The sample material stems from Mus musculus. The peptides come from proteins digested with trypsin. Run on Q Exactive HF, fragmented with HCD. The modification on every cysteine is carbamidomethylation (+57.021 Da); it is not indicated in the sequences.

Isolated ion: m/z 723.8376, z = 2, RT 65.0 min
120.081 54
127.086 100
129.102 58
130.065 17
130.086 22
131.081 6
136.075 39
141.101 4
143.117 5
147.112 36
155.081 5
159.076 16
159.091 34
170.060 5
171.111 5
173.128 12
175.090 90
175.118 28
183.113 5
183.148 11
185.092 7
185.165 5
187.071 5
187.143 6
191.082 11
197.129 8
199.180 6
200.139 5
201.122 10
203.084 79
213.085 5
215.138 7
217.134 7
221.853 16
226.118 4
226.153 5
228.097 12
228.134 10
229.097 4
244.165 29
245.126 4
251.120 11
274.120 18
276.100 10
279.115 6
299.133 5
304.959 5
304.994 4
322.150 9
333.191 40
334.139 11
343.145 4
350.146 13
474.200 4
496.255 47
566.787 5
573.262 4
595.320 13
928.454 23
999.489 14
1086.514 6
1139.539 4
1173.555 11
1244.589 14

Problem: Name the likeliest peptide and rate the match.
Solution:
- AMASSAGEFVYWK (secure, 99%)

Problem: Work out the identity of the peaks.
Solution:
ion	m/z
imm F	120.08
y1-H2O	129.10
y1-NH3	130.09
internal-AS-CO	131.08
imm Y	136.08
y1	147.11
internal-AS	159.08
imm W	159.09
a2	175.09
internal-GE	187.07
b2	203.08
b3	274.12
y2	333.19
internal-GEF	334.14
b4-H2O	343.15
internal-YW	350.15
y3	496.26
y4	595.32
y7	928.45
y8	999.49
y9	1086.51
y10	1173.56
y11	1244.59

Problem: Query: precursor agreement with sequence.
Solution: Theoretical m/z 723.8397; mass error -3.0 ppm.

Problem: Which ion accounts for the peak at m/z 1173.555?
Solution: The ion observed at m/z 1173.555 is y10. It represents the last 10 residues (SSAGEFVYWK), charge 1+.

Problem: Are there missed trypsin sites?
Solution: None were missed.